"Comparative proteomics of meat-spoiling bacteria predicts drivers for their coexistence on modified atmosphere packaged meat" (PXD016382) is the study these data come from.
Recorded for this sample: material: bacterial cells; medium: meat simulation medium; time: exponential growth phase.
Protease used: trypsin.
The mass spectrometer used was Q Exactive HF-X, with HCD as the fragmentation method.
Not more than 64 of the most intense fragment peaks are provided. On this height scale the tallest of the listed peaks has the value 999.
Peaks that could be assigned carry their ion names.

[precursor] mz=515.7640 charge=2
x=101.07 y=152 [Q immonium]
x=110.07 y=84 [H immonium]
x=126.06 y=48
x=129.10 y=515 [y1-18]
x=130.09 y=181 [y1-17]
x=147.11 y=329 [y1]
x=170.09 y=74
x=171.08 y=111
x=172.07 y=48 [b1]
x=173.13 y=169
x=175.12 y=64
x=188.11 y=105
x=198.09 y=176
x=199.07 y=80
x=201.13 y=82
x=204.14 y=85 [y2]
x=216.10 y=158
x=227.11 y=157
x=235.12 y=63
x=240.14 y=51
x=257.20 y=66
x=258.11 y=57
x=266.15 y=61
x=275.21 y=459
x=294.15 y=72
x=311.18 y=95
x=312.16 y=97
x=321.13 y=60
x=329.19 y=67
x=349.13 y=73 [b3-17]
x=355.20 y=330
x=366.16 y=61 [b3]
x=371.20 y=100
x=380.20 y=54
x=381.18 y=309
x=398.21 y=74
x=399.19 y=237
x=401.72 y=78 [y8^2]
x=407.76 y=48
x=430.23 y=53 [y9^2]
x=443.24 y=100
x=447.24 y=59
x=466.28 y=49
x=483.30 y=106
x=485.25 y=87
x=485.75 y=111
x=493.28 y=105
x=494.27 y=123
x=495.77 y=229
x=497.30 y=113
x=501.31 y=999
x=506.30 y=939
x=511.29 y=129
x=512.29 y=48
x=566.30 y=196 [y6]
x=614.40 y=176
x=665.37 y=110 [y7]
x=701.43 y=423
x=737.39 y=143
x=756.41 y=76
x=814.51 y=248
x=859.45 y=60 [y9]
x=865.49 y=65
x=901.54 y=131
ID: [Carbamyl]-QGHVGFGTGK
Chance of being right: 0.40